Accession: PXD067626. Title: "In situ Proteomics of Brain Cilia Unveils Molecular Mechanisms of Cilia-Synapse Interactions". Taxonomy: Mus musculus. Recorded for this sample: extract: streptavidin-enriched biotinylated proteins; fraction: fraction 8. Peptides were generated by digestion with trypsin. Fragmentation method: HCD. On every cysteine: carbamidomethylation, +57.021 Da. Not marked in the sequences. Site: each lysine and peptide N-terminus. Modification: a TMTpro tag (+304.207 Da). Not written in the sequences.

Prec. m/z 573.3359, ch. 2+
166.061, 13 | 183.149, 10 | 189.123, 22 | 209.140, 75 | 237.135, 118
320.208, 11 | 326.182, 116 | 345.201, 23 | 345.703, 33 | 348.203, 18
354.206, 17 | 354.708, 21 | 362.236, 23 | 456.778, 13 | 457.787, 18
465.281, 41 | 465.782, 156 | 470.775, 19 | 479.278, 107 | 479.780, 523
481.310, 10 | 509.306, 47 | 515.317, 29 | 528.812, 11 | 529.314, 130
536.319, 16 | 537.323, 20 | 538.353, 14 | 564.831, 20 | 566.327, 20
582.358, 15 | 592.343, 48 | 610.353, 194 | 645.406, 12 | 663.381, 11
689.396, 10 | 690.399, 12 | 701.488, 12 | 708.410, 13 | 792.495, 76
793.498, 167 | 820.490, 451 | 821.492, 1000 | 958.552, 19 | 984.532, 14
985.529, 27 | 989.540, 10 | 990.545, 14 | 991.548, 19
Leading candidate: GFTPLHVA - 0.99
Formula: C48[13C]7H85N11[15N]2O13
Monoisotopic mass: 1144.6565 Da
Share of listed intensity explained: 30%
Cleavages seen: 6 of 7
Cleavage: one end was not made by the enzyme
Peak annotations: 820.490: b5 | 610.353: b3 | 326.182: y3 | 479.278: b6²⁺ | 792.495: a5 | 592.343: b3-H2O | 509.306: b2 | 362.236: b1 | 189.123: y2 | 348.203: int(PLH) | 536.319: y5 | 582.358: a3 | 528.812: b7²⁺ | 481.310: a2 | 689.396: b4-H2O